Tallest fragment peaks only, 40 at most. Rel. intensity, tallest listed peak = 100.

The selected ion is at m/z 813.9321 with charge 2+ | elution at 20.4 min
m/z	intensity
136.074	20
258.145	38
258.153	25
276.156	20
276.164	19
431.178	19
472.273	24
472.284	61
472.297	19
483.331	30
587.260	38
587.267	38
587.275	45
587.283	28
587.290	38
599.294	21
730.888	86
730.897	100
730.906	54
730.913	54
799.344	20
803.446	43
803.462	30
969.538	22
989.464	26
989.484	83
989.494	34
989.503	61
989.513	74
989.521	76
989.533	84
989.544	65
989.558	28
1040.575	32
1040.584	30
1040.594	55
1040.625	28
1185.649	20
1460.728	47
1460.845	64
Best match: KQLISGNLDAPEGGLD
Estimated confidence: 0.60
Also possible: none found
Observed mass: 1625.850 Da
Fragment annotation:
- y6, 587.267
- b10, 1040.575
- b4, 483.331
- b9, 969.538

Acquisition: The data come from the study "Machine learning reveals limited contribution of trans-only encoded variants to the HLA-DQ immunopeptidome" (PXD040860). The specimen is from Homo sapiens. Experimental condition: run type: fraction series; strain: IHW09063; material: HLA-homozygous B lymphoblastoid cells; medium: RPMI with 15% fetal bovine serum and sodium pyruvate; extract: HLA-DQ-bound peptides (SPVL3 antibody affinity eluate); fraction: RP-HPLC fraction 20. Protease treatment was omitted before the peptides were measured. Acquisition instrument: TripleTOF 5600.